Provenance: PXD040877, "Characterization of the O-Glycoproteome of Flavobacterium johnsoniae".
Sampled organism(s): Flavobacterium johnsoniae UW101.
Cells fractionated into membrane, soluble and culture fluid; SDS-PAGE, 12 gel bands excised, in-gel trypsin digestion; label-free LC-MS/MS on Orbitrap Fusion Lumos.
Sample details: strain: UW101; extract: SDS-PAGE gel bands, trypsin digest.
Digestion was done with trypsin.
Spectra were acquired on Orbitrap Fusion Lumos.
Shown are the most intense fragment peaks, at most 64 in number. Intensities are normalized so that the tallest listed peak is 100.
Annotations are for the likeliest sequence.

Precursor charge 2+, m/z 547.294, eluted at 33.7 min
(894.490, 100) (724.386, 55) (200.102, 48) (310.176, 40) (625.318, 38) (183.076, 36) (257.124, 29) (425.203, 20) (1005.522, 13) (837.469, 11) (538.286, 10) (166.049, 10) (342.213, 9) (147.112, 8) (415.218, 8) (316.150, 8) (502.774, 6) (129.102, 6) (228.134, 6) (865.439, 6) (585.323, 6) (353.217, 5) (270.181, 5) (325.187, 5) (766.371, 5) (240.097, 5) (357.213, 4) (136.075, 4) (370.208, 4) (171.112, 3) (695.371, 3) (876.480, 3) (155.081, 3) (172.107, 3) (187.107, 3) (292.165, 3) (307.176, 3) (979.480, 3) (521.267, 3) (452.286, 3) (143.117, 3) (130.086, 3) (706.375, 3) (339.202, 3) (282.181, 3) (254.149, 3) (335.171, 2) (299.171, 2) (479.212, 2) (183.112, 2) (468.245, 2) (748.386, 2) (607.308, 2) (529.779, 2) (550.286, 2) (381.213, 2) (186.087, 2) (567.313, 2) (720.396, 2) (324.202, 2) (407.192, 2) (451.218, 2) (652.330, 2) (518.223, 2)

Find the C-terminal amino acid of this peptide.
K, that is, lysine.

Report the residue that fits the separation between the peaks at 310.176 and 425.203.
Peak-to-peak difference 115.027; matches aspartate (D), residue mass 115.027.

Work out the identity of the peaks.
147.112 -> y1 +K | 310.176 -> y2 +Y | 425.203 -> y3 +D | 538.286 -> y4 +L | 625.318 -> y5 +S | 724.386 -> y6 +V | 837.469 -> y7 +I | 894.490 -> y8 +G | 200.102 -> b2 +AQ | 257.124 -> b3 +G | 370.208 -> b4 +I | 129.102 -> y1-H2O | 130.086 -> y1-NH3 | 292.165 -> y2-H2O | 407.192 -> y3-H2O | 607.308 -> y5-H2O | 706.375 -> y6-H2O | 876.480 -> y8-H2O | 1005.522 -> y9-NH3 | 502.774 -> y9-H2O^2+ | 183.076 -> b2-NH3 | 240.097 -> b3-NH3 | 172.107 -> a2 | 342.213 -> a4 | 143.117 -> GI-CO internal | 171.112 -> GI internal | 186.087 -> QG internal | 187.107 -> VS internal | 270.181 -> GIV internal | 299.171 -> QGI internal | 316.150 -> SLD internal | 357.213 -> GIVS internal | 415.218 -> VSLD internal | 479.212 -> SLDY internal | 136.075 -> immonium Y

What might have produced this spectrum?
AQGIVSLDYK
Confidence in the match: 0.99

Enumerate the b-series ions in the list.
b2, b3 and b4.

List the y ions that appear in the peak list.
y1, y2, y3, y4, y5, y6, y7 and y8.